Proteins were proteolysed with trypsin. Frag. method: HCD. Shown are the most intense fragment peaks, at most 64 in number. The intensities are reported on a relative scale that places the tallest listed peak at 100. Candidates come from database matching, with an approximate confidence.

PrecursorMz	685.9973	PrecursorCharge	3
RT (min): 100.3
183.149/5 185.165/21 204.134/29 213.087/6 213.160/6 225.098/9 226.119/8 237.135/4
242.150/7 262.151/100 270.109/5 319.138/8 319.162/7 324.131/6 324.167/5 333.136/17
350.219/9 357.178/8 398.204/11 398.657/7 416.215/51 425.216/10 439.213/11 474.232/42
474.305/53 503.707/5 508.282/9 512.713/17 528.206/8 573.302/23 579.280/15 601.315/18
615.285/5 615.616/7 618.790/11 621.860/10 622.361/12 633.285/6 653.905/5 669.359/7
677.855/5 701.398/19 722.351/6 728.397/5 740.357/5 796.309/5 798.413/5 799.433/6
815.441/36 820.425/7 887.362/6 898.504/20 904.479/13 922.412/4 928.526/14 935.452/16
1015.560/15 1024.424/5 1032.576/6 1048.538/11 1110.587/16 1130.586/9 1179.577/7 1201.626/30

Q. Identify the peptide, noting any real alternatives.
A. LVHSSESHMIDLQYPDGK (confidence 99%)

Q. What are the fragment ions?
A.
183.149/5 [?] 185.165/21 [a2+] 204.134/29 [y2+] 213.087/6 [?] 213.160/6 [b2+] 225.098/9 [?] 226.119/8 [?] 237.135/4 [?]
242.150/7 [?] 262.151/100 [?] 270.109/5 [internal PDG] 319.138/8 [?] 319.162/7 [y3+] 324.131/6 [?] 324.167/5 [internal VHS] 333.136/17 [?]
350.219/9 [b3+] 357.178/8 [internal DLQ] 398.204/11 [y4-H2O+] 398.657/7 [?] 416.215/51 [y4+] 425.216/10 [?] 439.213/11 [b8++] 474.232/42 [?]
474.305/53 [?] 503.707/5 [?] 508.282/9 [?] 512.713/17 [?] 528.206/8 [?] 573.302/23 [?] 579.280/15 [y5+] 601.315/18 [?]
615.285/5 [y16+++] 615.616/7 [y16+++ M+1] 618.790/11 [b11++] 621.860/10 [?] 622.361/12 [?] 633.285/6 [?] 653.905/5 [?] 669.359/7 [?]
677.855/5 [?] 701.398/19 [?] 722.351/6 [b7-H2O+] 728.397/5 [?] 740.357/5 [b7+] 796.309/5 [?] 798.413/5 [?] 799.433/6 [?]
815.441/36 [?] 820.425/7 [y7+] 887.362/6 [?] 898.504/20 [?] 904.479/13 [?] 922.412/4 [y16++] 928.526/14 [?] 935.452/16 [y8+]
1015.560/15 [?] 1024.424/5 [?] 1032.576/6 [?] 1048.538/11 [y9+] 1110.587/16 [?] 1130.586/9 [?] 1179.577/7 [y10+] 1201.626/30 [?]